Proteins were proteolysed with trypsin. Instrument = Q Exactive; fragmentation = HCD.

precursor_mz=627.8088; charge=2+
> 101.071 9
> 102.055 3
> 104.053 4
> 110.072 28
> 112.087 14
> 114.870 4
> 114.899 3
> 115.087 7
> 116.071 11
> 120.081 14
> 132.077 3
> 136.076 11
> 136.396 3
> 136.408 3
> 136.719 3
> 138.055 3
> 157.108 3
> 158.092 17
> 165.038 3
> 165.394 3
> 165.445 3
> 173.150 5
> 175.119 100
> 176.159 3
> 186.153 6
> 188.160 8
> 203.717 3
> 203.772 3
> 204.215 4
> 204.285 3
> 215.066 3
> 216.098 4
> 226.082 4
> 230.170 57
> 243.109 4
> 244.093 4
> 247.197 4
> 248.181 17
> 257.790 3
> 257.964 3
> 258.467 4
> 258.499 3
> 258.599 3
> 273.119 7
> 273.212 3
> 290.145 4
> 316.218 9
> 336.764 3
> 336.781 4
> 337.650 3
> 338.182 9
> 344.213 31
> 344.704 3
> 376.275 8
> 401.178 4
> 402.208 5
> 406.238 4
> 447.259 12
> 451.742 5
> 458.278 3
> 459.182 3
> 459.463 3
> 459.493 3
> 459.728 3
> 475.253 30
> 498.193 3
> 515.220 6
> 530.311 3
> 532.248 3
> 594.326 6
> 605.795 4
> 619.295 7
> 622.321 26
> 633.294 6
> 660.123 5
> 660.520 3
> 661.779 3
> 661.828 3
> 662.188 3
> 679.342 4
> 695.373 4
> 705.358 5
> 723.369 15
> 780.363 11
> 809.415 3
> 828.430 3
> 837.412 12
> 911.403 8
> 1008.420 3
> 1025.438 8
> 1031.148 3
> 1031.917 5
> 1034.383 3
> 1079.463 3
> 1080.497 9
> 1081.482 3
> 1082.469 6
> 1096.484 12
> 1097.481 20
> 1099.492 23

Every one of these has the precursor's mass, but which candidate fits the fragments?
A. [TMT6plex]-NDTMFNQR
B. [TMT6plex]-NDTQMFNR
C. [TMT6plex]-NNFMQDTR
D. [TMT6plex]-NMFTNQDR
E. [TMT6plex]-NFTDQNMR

Answer: D

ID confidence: secure, 99%
Fragment ions: y1 175.12, y2 290.15, y4 532.25, y5 633.29, y6 780.36, y7 911.40, b1 344.21, b2 475.25, b3 622.32, b4 723.37, b5 837.41, b7 1080.50, y1-H2O 157.11, y1-NH3 158.09, y2-NH3 273.12, y3-NH3 401.18, y4-NH3 515.22, b4-H2O 705.36, a1 316.22, a2 447.26, a3 594.33, a4 695.37, a5 809.42, precursor-NH3^2 619.30, int TN 216.10, int NQ 243.11, int QD 244.09, int TNQD 459.18, Q immonium 101.07, M immonium 104.05, R-NH3 immonium 112.09, F immonium 120.08, intact tag 230.17